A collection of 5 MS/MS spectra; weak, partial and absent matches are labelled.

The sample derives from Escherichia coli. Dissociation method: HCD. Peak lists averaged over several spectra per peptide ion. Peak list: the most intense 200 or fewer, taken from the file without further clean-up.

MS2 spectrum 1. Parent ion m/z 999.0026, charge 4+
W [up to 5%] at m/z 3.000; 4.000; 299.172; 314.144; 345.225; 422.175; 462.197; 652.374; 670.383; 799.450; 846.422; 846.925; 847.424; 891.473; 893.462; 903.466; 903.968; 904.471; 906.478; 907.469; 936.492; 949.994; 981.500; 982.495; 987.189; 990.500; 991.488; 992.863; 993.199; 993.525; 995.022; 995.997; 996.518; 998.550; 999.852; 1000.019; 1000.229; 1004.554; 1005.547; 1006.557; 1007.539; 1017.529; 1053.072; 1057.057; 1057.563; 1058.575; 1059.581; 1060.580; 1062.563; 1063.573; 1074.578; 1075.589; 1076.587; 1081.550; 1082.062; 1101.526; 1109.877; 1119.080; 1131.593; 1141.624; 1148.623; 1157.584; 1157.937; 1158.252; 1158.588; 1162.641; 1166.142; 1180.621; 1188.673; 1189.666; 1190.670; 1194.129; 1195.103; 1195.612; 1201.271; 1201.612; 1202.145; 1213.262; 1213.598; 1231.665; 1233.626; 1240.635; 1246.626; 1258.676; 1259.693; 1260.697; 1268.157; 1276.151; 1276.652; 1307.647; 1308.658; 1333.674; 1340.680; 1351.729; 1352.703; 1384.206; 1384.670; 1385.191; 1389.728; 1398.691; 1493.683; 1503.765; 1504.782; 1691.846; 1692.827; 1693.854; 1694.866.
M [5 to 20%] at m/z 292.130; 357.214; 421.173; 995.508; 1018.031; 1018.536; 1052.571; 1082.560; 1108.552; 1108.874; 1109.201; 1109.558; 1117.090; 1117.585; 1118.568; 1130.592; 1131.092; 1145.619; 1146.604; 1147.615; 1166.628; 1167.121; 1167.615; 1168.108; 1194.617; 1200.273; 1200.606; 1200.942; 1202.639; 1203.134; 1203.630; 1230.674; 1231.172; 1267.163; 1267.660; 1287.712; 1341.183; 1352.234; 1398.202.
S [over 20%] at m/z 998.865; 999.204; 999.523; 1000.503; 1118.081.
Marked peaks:
* 799.450 = y7
* 1157.584 = y20++
* 995.508 = y26+++
* 1108.552 = y29+++
* 357.214 = b3
* 670.383 = b6
* 1146.604 = b10
* 1074.578 = b19++
* 1351.729 = y12-NH3
* 949.994 = y17-H2O++
* 652.374 = b6-H2O
* 1145.619 = b20-H2O++
* 1108.874 = y29+++ M+1
* 1109.201 = y29+++ M+2
* 1147.615 = b10 M+1
* 1148.623 = b10 M+2
Putative peptide: EKVAEIPELHAVSEFIHFAC[+57.0215]TSEDINNLSHALMLK
Match probability: 60%
Alternative assignments: something else 40%

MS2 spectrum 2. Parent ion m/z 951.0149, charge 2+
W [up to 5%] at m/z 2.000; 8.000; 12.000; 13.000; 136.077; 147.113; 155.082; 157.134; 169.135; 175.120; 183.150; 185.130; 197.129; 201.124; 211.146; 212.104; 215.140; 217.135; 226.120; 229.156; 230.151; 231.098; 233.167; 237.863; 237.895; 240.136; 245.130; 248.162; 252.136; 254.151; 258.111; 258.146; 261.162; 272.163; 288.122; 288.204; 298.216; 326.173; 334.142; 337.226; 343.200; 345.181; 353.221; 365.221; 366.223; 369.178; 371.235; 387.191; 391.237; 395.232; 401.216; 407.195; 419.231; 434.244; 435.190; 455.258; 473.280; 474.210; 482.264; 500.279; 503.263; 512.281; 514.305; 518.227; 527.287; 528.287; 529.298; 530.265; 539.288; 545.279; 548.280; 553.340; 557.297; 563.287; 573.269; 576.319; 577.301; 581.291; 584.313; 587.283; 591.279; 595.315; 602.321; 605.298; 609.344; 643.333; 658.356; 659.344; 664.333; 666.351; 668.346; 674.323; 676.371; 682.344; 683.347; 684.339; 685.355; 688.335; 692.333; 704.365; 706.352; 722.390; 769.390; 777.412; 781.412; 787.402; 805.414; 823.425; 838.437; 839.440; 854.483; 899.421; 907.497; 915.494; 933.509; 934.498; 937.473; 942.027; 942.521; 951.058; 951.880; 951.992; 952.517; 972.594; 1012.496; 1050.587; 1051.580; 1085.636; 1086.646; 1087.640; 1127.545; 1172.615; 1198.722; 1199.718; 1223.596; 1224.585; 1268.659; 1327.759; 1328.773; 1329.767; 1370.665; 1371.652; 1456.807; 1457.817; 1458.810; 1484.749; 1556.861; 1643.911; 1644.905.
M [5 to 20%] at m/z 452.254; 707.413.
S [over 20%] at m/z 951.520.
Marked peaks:
* 175.120 = y1
* 288.204 = y2
* 972.594 = y8
* 1086.646 = y9
* 1199.718 = y10
* 1328.773 = y11
* 1457.817 = y12
* 1556.861 = y13
* 1643.911 = y14
* 258.146 = b2
* 345.181 = b3
* 573.269 = b5
* 854.483 = y7-NH3
* 240.136 = b2-H2O
* 684.339 = b6-H2O
* 1012.496 = b9-H2O
* 230.151 = a2
* 942.027 = parent-H2O++
* 942.521 = parent-H2O++ M+1
* 1087.640 = y9 M+1
* 1329.767 = y11 M+1
* 1458.810 = y12 M+1
* 1644.905 = y14 M+1
Putative peptide: EKSVEELNTELLN[+0.9840]LLR
Match probability: 85%
Alternative assignments: EKSVEELN[+0.9840]TELLNLLR 5%
Same sequence; the site is what is uncertain.
Chemical formula: C82H141N21O30
Intensity explained: 6%

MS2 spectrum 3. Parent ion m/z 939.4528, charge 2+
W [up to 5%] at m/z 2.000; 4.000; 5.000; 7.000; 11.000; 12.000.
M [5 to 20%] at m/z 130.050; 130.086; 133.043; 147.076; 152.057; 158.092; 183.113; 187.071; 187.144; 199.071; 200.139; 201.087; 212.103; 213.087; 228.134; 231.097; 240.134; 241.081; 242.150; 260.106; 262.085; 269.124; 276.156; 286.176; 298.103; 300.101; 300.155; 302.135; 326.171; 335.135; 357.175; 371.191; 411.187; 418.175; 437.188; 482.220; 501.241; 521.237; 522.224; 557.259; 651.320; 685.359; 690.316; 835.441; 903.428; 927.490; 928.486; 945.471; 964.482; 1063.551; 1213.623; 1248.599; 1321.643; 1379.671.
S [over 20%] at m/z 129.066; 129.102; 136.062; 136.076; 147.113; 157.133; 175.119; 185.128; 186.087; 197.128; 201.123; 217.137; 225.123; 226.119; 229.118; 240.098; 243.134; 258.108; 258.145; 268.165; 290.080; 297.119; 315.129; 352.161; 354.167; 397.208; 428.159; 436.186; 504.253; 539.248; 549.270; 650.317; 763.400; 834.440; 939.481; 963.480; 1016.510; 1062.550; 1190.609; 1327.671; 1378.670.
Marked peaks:
* 147.113 = y1
* 276.156 = y2
* 436.186 = y3
* 549.270 = y4
* 650.317 = y5
* 763.400 = y6
* 834.440 = y7
* 963.480 = y8
* 1062.550 = y9
* 1190.609 = y10
* 1321.643 = y11
* 1378.670 = y12
* 243.134 = b2
* 557.259 = b5
* 129.102 = y1-H2O
* 130.086 = y1-NH3
* 258.145 = y2-H2O
* 418.175 = y3-H2O
* 945.471 = y8-H2O
* 225.123 = b2-H2O
* 354.167 = b3-H2O
* 482.220 = b4-H2O
* 539.248 = b5-H2O
* 268.165 = internal ALT-H2O
* 286.176 = internal ALT
* 297.119 = internal EQG-H2O
* 300.155 = internal VEA
* 315.129 = internal EQG
* 357.175 = internal QVE
* 371.191 = internal IEQ
* 133.043 = Imm-C(cam)
* 437.188 = y3 M+1
* 651.320 = y5 M+1
* 835.441 = y7 M+1
* 964.482 = y8 M+1
* 1063.551 = y9 M+1
* 1379.671 = y12 M+1
Putative peptide: EIEQGMQVEALTLC[+57.0215]EK
Match probability: 99%
Alternative assignments: n/a
Chemical formula: C78H132N20O29S2
Intensity explained: 46%

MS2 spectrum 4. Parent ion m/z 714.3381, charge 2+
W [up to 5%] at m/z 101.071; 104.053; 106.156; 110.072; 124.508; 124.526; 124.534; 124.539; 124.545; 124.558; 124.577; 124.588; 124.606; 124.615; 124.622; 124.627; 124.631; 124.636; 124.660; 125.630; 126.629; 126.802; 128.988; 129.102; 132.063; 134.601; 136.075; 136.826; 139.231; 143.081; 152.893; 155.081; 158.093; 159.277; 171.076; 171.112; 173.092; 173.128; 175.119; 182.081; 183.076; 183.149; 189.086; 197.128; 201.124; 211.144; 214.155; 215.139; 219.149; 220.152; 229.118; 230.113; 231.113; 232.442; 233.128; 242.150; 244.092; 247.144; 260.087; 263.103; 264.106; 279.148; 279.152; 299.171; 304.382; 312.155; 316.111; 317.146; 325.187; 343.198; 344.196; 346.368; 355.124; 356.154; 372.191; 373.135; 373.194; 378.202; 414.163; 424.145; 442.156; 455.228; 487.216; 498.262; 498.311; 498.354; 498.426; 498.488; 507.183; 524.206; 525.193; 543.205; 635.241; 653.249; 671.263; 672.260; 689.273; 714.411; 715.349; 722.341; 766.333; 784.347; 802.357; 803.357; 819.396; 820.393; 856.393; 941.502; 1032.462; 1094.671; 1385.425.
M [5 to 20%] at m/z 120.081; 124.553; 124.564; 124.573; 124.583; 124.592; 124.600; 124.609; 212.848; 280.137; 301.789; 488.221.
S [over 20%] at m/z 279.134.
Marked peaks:
* 182.081 = y1
* 279.134 = y2
* 378.202 = y3
* 316.111 = b3
* 373.135 = b4
* 689.273 = b7
* 802.357 = b8
* 183.076 = b2-H2O
* 355.124 = b4-H2O
* 442.156 = b5-H2O
* 543.205 = b6-H2O
* 671.263 = b7-H2O
* 784.347 = b8-H2O
* 1032.462 = b10-H2O
* 173.092 = a2
* 171.076 = internal ST-H2O
* 173.128 = internal TV-CO
* 189.086 = internal ST
* 197.128 = internal VP
* 201.124 = internal TV
* 214.155 = internal QI-CO
* 230.113 = internal TQ
* 242.150 = internal QI
* 244.092 = internal ADG
* 260.087 = internal DGS
* 317.146 = internal STQ
* 325.187 = internal TQI-H2O
* 343.198 = internal TQI
* 101.071 = Imm-Q
* 120.081 = Imm-F
* 136.075 = Imm-Y
* 280.137 = y2 M+1
* 672.260 = b7-H2O M+1
* 803.357 = b8 M+1
Putative peptide: EADGSTQIFTVPY
Match probability: 90%
Alternative assignments: n/a
Chemical formula: C64H94N14O23
Intensity explained: 45%

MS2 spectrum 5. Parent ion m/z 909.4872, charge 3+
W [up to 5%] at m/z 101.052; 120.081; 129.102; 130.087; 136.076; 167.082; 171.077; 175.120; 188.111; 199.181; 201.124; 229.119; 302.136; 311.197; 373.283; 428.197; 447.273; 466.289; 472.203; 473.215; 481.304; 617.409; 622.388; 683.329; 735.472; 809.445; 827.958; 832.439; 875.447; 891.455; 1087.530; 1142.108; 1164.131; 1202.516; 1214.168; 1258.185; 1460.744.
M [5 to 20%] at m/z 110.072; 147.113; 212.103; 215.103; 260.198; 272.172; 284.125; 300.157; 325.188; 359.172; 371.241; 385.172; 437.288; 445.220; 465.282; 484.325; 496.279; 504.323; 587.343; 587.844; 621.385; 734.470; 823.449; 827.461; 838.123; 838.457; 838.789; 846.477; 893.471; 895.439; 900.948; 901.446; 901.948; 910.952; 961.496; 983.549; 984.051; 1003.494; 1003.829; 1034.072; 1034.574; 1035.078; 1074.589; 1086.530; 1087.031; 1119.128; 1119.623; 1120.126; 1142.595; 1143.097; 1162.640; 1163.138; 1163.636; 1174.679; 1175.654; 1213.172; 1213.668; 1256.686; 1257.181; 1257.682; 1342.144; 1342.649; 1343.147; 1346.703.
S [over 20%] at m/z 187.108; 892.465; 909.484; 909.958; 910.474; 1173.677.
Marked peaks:
* 175.120 = y1
* 272.172 = y2
* 371.241 = y3
* 484.325 = y4
* 621.385 = y5
* 311.197 = y5++
* 734.470 = y6
* 481.304 = y9++
* 1173.677 = y11
* 587.343 = y11++
* 827.461 = y15++
* 983.549 = y18++
* 1034.072 = y19++
* 1119.128 = y21++
* 1162.640 = y22++
* 1213.172 = y23++
* 1256.686 = y24++
* 838.123 = y24+++
* 215.103 = b2
* 302.136 = b3
* 284.125 = b3-H2O
* 385.172 = b4-H2O
* 472.203 = b5-H2O
* 187.108 = a2
* 909.484 = parent+++
* 447.273 = internal HIVP
* 110.072 = Imm-H
* 188.111 = a2 M+1
* 587.844 = y11++ M+1
* 622.388 = y5 M+1
* 735.472 = y6 M+1
* 827.958 = y15++ M+1
* 838.457 = y24+++ M+1
* 838.789 = y24+++ M+2
* 984.051 = y18++ M+1
* 1034.574 = y19++ M+1
* 1035.078 = y19++ M+2
* 1119.623 = y21++ M+1
* 1120.126 = y21++ M+2
* 1163.138 = y22++ M+1
* 1163.636 = y22++ M+2
* 1164.131 = y22++ M+3
* 1174.679 = y11 M+1
* 1213.668 = y23++ M+1
* 1214.168 = y23++ M+2
* 1257.181 = y24++ M+1
* 1257.682 = y24++ M+2
* 1258.185 = y24++ M+3
Putative peptide: DVSTSGLTAQLHETLPDGAVIHIVPR
Match probability: 99%
Alternative assignments: n/a
Chemical formula: C119H196N34O39
Intensity explained: 50%